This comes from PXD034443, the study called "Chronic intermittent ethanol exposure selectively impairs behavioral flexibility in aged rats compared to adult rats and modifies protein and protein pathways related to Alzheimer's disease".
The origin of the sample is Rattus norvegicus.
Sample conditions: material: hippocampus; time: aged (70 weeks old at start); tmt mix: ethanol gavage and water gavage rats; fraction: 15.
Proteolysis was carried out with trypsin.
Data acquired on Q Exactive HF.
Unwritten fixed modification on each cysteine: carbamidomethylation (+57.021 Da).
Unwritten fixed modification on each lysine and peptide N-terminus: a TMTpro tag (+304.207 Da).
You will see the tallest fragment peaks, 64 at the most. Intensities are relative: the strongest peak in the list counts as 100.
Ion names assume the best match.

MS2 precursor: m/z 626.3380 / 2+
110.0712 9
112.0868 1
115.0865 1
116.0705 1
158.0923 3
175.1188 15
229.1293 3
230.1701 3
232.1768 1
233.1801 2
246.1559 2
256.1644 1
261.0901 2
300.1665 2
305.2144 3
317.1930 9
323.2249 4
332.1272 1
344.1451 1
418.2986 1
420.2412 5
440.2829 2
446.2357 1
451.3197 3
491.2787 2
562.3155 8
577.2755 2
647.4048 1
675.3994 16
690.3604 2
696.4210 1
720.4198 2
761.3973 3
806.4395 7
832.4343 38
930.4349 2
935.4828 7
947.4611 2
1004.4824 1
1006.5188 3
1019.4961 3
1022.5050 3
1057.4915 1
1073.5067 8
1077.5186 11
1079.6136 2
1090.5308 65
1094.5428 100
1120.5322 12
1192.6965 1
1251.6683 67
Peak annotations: 175.1188 (y1 +R); 246.1559 (y2 +A); 317.1930 (y3 +A); 446.2357 (y4 +E); 577.2755 (y5 +M); 690.3604 (y6 +L); 761.3973 (y7 +A); 832.4343 (y8 +A); 420.2412 (b1 +D); 491.2787 (b2 +A); 562.3155 (b3 +A); 675.3994 (b4 +L); 806.4395 (b5 +M); 935.4828 (b6 +E); 1006.5188 (b7 +A); 158.0923 (y1-NH3); 229.1293 (y2-NH3); 300.1665 (y3-NH3); 647.4048 (a4); 1251.6683 (precursor); 256.1644 (int. AAL); 332.1272 (int. MEA); 112.0868 (immonium R-NH3); 305.2144 (intact tag)
Proposed peptides:
1. DAALMEAAR (prob. 0.99)
Modifications: only the fixed ones | Elemental formula: C46[13C]7H91N13[15N]2O17S | Calculated mass: 1250.6614 Da | Precursor mass error: +0.1 ppm | Bonds covered: 8 of 8 | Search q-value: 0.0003 | From protein: Mitochondrial disaggregase (Clpb, Q9WTT2) | Position in protein: 135-143 | Protein's organism: Rattus norvegicus | Observed mass: 1250.661 Da | Residues whose order the peaks leave open: none